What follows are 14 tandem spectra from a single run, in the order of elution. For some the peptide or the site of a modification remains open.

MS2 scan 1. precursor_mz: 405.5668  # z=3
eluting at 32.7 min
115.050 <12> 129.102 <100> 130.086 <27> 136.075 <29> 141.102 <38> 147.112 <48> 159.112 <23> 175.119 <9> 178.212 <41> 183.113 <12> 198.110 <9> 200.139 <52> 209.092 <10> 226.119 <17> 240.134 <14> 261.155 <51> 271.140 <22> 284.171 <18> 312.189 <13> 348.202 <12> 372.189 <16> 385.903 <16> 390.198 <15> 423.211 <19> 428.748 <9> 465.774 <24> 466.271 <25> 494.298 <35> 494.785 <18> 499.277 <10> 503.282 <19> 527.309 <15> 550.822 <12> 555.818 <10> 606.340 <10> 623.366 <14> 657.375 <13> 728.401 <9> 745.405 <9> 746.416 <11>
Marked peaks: 147.112 = y1 +K | 261.155 = y2 +N | 390.198 = y3 +E | 503.282 = y4 +I | 550.822 = y8++ | 129.102 = y1-H2O | 130.086 = y1-NH3 | 372.189 = y3-H2O | 728.401 = y6-NH3 | 200.139 = a2
Suggested sequence: NLK(+114.04)NKIENK
Reliability: 35%
Not ruled out: NLKNK(+114.04)IENK (confidence 30%); NLKNK(+114.04)LENK (confidence 30%)

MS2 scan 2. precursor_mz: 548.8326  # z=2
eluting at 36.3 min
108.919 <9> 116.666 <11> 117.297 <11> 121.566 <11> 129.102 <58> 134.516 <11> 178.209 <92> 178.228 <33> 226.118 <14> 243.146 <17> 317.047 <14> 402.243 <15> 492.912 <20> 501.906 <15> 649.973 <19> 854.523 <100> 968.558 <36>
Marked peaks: 402.243 = y3 +NLR | 854.523 = y6 +PLK(+114.04) | 968.558 = y7 +N | 243.146 = b2 +KN | 226.118 = b2-NH3
Suggested sequence: KNPLK(+114.04)NLR
Reliability: 90%
Precursor error: -0.6 ppm
Protein's organism: Homo sapiens
Order not shown by the fragments: P3-K5, N6-R8

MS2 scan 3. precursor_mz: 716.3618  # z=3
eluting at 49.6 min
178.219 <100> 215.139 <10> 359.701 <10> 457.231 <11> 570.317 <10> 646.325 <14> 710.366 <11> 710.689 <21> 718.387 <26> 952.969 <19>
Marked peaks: 718.387 = y6 | 359.701 = y6++ | 646.325 = y12++ | 952.969 = y16++ | 215.139 = a2 | 710.366 = parent-H2O+++ | 710.689 = parent-NH3+++
Suggested sequence: EIENQK(+114.04)TDAASKPFAEVR
Reliability: 40%
Not ruled out: EIENQKTDAASK(+114.04)PFAEVR (confidence 20%)
Too few site-determining ions to place the modification firmly.

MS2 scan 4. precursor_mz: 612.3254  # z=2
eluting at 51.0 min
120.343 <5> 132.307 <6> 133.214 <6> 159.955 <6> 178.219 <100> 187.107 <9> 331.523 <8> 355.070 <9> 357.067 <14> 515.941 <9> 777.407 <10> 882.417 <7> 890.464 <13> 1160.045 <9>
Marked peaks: 777.407 = y5 | 890.464 = y6 +L | 187.107 = b2 +SV
Suggested sequence: SVFLEQMK(+114.04)K
Reliability: 80%
Not ruled out: SVFLEQMKK(+114.04) (confidence 5%)
Too few site-determining ions to place the modification firmly.
Protein's organism: Homo sapiens

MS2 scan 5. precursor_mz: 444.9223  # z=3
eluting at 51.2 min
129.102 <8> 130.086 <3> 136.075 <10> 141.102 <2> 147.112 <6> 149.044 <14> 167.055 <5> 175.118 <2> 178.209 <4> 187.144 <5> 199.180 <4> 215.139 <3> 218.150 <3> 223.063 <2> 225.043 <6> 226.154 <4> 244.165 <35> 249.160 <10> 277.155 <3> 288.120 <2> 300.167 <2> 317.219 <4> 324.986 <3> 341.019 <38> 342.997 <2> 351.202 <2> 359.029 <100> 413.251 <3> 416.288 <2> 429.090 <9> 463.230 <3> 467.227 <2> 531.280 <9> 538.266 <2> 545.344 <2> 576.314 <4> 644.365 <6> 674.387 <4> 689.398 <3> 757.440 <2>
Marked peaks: 147.112 = y1 +K | 244.165 = y2 +P | 531.280 = y5 +TAD | 644.365 = y6 +I | 757.440 = y7 +I | 277.155 = b2 +LY | 576.314 = b4 +GK(+114.04) | 689.398 = b5 +I | 129.102 = y1-H2O | 130.086 = y1-NH3 | 226.154 = y2-H2O | 249.160 = a2 | 288.120 = internal TAD | 413.251 = internal GK(+114.04)I | 463.230 = internal YGK(+114.04) | 136.075 = imm Y
Suggested sequence: LYGK(+114.04)IITADPK
Reliability: 99%
Precursor error: +0.1 ppm
Protein's organism: Homo sapiens
Order not shown by the fragments: L1-Y2, G3-K4, T7-D9

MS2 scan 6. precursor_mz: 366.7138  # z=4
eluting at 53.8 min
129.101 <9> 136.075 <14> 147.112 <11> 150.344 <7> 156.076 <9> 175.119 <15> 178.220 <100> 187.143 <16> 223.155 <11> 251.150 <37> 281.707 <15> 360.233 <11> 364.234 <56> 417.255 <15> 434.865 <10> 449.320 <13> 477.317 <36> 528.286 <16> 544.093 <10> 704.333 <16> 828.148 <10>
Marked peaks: 175.119 = y1 +R | 417.255 = y2 +K(+114.04) | 364.234 = b3 +LLH | 477.317 = b4 +I | 449.320 = a4
Suggested sequence: LLHIIIDDNK(+114.04)R
Reliability: 90%
Precursor error: +0.3 ppm
Protein's organism: Homo sapiens
Order not shown by the fragments: L1-H3, I5-N9

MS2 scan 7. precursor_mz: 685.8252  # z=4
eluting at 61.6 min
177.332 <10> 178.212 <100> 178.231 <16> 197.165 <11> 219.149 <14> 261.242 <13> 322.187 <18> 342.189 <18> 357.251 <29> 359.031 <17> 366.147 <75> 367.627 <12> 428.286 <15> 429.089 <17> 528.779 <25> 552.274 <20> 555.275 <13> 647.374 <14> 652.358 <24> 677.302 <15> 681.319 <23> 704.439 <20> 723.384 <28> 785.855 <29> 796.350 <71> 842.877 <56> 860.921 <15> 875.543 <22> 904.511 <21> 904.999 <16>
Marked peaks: 322.187 = y2 +FR | 552.274 = y4 +TE | 681.319 = y5 +E | 796.350 = y6 +D | 842.877 = y13++ | 528.779 = b9++
Suggested sequence: KLTALDYHNPAGFNC(+57.02)K(+114.04)DETEFR
Reliability: 30%
Not ruled out: K(+114.04)LTALDYHNPAGFNC(+57.02)KDETEFR (confidence 25%)
Too few site-determining ions to place the modification firmly.

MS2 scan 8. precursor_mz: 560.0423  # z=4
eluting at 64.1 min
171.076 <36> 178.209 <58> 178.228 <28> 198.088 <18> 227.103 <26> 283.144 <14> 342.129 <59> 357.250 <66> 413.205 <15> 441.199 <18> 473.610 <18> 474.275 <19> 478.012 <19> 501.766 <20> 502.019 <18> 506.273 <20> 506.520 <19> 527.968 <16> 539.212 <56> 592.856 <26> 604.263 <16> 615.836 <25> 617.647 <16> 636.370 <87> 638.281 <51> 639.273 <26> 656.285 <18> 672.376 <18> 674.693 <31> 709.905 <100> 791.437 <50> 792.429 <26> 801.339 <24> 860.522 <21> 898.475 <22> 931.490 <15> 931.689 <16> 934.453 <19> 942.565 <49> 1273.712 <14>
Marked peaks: 357.250 = y3 +PLK | 942.565 = y8 | 592.856 = y9++ +K(+114.04) | 636.370 = y10++ +S | 709.905 = y11++ +F | 473.610 = y11+++ | 791.437 = y12++ +Y | 527.968 = y12+++ | 898.475 = y14++ +DV | 674.693 = y16+++ +PE | 506.273 = y16++++ | 656.285 = b6 | 198.088 = b2-H2O | 539.212 = b5-H2O | 638.281 = b6-H2O | 639.273 = b6-NH3 | 801.339 = b7-H2O | 227.103 = internal PE | 342.129 = internal PED | 441.199 = internal PEDV | 604.263 = internal PEDVY | 506.520 = y16++++ isotope
Suggested sequence: QSPEDVYFSK(+114.04)SEQLKPLK
Reliability: 90%
Precursor error: +1.1 ppm
Protein's organism: Homo sapiens
Order not shown by the fragments: Q1-S2, P3-E4, D5-V6, S11-K15, P16-K18

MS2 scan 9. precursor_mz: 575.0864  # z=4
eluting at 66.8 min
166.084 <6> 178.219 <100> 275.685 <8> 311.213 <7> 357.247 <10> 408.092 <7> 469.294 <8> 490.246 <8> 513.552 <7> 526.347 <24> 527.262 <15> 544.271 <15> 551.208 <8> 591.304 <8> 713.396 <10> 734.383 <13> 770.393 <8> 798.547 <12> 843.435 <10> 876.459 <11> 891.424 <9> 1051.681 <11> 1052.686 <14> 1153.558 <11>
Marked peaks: 357.247 = y3 +PLK | 798.547 = y7 | 1051.681 = y10 +PGV | 526.347 = y10++ | 544.271 = b5 | 891.424 = b8 +PYS | 1052.686 = y10 isotope
Suggested sequence: ATDKQPYSK(+114.04)LPGVSLLKPLK
Reliability: 85%
Precursor error: +0.4 ppm
Protein's organism: Homo sapiens
Order not shown by the fragments: A1-Q5, P6-S8, K9-L10, P11-V13, S14-K17, P18-K20

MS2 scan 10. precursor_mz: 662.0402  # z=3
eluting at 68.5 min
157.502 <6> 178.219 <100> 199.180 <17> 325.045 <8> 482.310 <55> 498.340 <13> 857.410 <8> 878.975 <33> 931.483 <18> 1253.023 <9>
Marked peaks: 498.340 = y4 | 931.483 = y8 | 878.975 = y14++
Suggested sequence: VKPPK(+114.04)YLLDSC(+57.02)APLLR
Reliability: 55%

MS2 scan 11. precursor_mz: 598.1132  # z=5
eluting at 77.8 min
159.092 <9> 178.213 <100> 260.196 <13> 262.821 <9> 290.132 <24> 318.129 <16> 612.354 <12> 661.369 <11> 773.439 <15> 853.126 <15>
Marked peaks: 260.196 = y2 +IK | 773.439 = y7 | 661.369 = y12++ | 318.129 = b2 +MW | 290.132 = a2 | 159.092 = imm W
Suggested sequence: MWLGDDVK(+114.04)SKDYIVALQHPVTTDIK
Reliability: 30%
Not ruled out: MWLGDDVKSK(+114.04)DYIVALQHPVTTDIK (confidence 30%)
Too few site-determining ions to place the modification firmly.

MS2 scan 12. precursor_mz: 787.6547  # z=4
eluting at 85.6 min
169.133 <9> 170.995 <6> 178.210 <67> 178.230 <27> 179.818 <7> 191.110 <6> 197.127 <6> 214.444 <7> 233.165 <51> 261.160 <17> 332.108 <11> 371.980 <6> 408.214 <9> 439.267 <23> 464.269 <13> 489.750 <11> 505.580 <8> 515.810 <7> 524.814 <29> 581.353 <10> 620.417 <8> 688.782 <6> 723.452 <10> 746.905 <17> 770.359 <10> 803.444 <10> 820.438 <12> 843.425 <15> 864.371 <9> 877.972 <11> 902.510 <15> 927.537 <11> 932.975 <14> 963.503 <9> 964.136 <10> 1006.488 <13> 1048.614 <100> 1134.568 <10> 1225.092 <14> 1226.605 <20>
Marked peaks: 723.452 = y6 | 1048.614 = y9 +PVE | 524.814 = y9++ | 581.353 = y10++ +I | 746.905 = y13++ +SDE | 820.438 = y14++ +F | 1225.092 = y20++ | 261.160 = b2 +FI | 515.810 = y9-H2O++ | 932.975 = y16-NH3++ | 439.267 = b4-H2O | 233.165 = a2 | 169.133 = internal PV-CO | 197.127 = internal PV | 332.108 = internal SDE
Suggested sequence: FIPVK(+114.04)PC(+57.02)FYQNFSDEIPVEHQVLVK
Reliability: 90%
Precursor error: -0.1 ppm
Protein's organism: Homo sapiens
Order not shown by the fragments: F1-I2, P3-K5, P6-N11, S13-E15, P17-E19, H20-K25

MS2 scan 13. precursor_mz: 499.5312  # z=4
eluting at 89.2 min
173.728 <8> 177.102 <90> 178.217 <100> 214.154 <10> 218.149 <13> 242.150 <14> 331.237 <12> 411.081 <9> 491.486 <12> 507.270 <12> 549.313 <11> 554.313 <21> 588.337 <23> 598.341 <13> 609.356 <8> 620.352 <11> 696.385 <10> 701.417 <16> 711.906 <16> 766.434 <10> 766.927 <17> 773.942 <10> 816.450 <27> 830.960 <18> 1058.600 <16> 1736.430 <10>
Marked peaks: 218.149 = y2 +AK | 331.237 = y3 +L | 588.337 = y5 +EQ | 701.417 = y6 +L | 816.450 = y7 +D | 1058.600 = y8 +K(+114.04) | 766.434 = y12-H2O++ | 766.927 = y12-NH3++ | 830.960 = y13-NH3++ | 177.102 = a2 | 214.154 = internal LQ-CO | 242.150 = internal LQ | 507.270 = internal LQQH
Suggested sequence: GFLQQHILK(+114.04)DLEQLAK
Reliability: 90%
Precursor error: +0.4 ppm
Protein's organism: Homo sapiens
Order not shown by the fragments: G1-L8, E12-Q13, A15-K16

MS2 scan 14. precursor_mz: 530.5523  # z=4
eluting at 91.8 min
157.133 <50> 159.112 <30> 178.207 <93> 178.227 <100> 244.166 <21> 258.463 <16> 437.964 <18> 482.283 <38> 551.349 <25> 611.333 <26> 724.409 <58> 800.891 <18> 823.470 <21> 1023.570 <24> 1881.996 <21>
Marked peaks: 482.283 = y4 | 611.333 = y5 +E | 724.409 = y6 +L | 823.470 = y7 +V | 1023.570 = y9 +EA | 157.133 = a2 | 244.166 = a3
Suggested sequence: ALSVLK(+114.04)EQLEAVLEGHLR
Reliability: 90%
Precursor error: +0.2 ppm
Protein's organism: Homo sapiens
Order not shown by the fragments: A1-L9, E10-A11, G15-R18

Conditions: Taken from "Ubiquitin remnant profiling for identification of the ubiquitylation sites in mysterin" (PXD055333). Sample species: Homo sapiens. Recorded for this sample: strain: HEK293T; material: cells; genotype: mysterin wild type overexpression; extract: K-ε-GG ubiquitin remnant peptide enrichment. The protein sample was treated with trypsin for digestion. Spectra from Orbitrap Fusion Lumos, fragmentation method HCD.